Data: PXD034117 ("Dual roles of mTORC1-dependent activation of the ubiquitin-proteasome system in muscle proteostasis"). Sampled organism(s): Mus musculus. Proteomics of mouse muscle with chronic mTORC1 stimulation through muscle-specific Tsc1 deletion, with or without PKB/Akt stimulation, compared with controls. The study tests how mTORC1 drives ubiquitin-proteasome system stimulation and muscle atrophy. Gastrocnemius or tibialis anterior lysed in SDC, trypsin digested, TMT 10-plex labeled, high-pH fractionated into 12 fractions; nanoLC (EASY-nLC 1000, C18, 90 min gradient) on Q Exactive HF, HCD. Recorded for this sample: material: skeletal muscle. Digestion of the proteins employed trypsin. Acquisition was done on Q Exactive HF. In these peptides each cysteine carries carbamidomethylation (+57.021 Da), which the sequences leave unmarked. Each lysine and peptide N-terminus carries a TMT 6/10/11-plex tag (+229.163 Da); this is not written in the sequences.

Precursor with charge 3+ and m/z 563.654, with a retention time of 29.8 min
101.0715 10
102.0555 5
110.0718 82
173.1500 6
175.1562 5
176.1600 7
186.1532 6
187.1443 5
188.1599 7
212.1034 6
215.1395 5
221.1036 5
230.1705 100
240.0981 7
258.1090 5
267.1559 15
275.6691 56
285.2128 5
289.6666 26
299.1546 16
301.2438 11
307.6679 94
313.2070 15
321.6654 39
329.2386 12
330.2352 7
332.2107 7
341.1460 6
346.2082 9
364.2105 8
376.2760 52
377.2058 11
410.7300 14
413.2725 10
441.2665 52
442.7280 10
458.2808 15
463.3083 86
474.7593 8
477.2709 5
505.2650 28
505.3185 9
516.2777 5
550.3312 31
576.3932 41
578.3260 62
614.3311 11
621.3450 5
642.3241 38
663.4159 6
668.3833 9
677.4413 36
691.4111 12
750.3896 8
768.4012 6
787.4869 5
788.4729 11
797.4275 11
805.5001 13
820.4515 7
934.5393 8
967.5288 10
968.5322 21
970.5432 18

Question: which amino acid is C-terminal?
K, lysine.

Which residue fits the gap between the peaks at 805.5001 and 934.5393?
It works out to 129.0392, which fits glutamate (E) (residue mass 129.0426).

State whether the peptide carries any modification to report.
Yes, it carries oxidation on M1.

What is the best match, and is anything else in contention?
M[Oxidation]QHLEQTLSK
ID confidence: very high
Close rivals: none

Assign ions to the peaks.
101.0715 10 imm. Q
102.0555 5 imm. E
110.0718 82 imm. H
173.1500 6 unknown
175.1562 5 unknown
176.1600 7 unknown
186.1532 6 unknown
187.1443 5 unknown
188.1599 7 unknown
212.1034 6 unknown
215.1395 5 unknown
221.1036 5 unknown
230.1705 100 tag ion
240.0981 7 unknown
258.1090 5 unknown
267.1559 15 unknown
275.6691 56 unknown
285.2128 5 unknown
289.6666 26 unknown
299.1546 16 unknown
301.2438 11 unknown
307.6679 94 unknown
313.2070 15 unknown
321.6654 39 b3^2+
329.2386 12 unknown
330.2352 7 unknown
332.2107 7 unknown
341.1460 6 unknown
346.2082 9 unknown
364.2105 8 unknown
376.2760 52 y1
377.2058 11 b1
410.7300 14 unknown
413.2725 10 unknown
441.2665 52 b2-CH4SO
442.7280 10 b5^2+
458.2808 15 unknown
463.3083 86 y2
474.7593 8 unknown
477.2709 5 a2
505.2650 28 b2
505.3185 9 unknown
516.2777 5 unknown
550.3312 31 unknown
576.3932 41 y3
578.3260 62 b3-CH4SO
614.3311 11 a3
621.3450 5 unknown
642.3241 38 b3
663.4159 6 unknown
668.3833 9 unknown
677.4413 36 y4
691.4111 12 b4-CH4SO
750.3896 8 unknown
768.4012 6 unknown
787.4869 5 y5-H2O
788.4729 11 y5-NH3
797.4275 11 unknown
805.5001 13 y5
820.4515 7 b5-CH4SO
934.5393 8 y6
967.5288 10 unknown
968.5322 21 unknown
970.5432 18 unknown

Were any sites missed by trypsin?
It has none.

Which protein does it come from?
Alpha-1-antitrypsin 1-1 (Serpina1a, P07758), residues 278 to 287; number of other genes with the same peptide: 2.

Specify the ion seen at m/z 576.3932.
The ion y3 accounts for m/z 576.3932: the last 3 residues (LSK), charge 1+.

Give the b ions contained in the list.
b1, b2, b3 and b5.